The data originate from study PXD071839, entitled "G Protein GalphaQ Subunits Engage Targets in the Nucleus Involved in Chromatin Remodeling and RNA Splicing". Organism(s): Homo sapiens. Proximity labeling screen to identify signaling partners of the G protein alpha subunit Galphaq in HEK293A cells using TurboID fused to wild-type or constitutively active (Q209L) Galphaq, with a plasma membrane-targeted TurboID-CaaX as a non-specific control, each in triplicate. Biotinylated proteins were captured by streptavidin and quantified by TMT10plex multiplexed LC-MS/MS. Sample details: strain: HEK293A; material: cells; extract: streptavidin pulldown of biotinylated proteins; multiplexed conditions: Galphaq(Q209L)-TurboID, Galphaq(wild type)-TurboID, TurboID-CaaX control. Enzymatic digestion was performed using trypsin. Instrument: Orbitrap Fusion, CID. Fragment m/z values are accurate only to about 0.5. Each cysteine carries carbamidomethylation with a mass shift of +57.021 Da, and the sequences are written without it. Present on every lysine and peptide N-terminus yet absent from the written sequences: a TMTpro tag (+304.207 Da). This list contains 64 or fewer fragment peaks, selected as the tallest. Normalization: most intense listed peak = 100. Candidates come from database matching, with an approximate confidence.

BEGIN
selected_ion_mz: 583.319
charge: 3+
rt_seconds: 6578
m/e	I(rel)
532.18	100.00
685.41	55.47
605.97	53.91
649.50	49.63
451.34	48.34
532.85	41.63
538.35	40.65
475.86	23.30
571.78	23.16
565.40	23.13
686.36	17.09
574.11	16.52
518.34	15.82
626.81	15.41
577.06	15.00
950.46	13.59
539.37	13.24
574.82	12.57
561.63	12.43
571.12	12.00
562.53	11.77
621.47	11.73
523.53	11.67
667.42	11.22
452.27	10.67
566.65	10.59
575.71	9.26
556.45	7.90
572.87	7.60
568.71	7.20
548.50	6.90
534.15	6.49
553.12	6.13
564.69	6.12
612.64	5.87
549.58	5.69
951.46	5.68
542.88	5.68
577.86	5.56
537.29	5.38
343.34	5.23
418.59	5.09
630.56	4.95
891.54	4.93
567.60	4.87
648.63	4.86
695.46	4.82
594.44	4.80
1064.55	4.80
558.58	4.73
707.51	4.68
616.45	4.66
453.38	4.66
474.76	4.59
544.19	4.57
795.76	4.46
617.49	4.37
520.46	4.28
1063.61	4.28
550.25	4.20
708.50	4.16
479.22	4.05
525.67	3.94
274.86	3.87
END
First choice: SGEEENIFSK
How sure: 0.99
Other contenders: nothing close
PTMs: only the fixed ones; Chemical formula: C64[13C]14H124N14[15N]4O26; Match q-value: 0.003; From protein: cGMP-inhibited 3',5'-cyclic phosphodiesterase 3B (PDE3B, Q13370); Species: Homo sapiens
Ions assigned: 451.34 -> y1; 452.27 -> y1 isotope; 475.86 -> b6 2+; 523.53 -> b7-H2O 2+; 532.18 -> b7 2+; 538.35 -> y2; 539.37 -> y2 isotope; 550.25 -> a3; 577.06 -> y7-H2O 2+; 605.97 -> b8 2+; 649.50 -> b9 2+; 667.42 -> y3-H2O; 685.41 -> y3; 686.36 -> y3 isotope; 707.51 -> b4; 950.46 -> b6; 951.46 -> b6 isotope; 1063.61 -> b7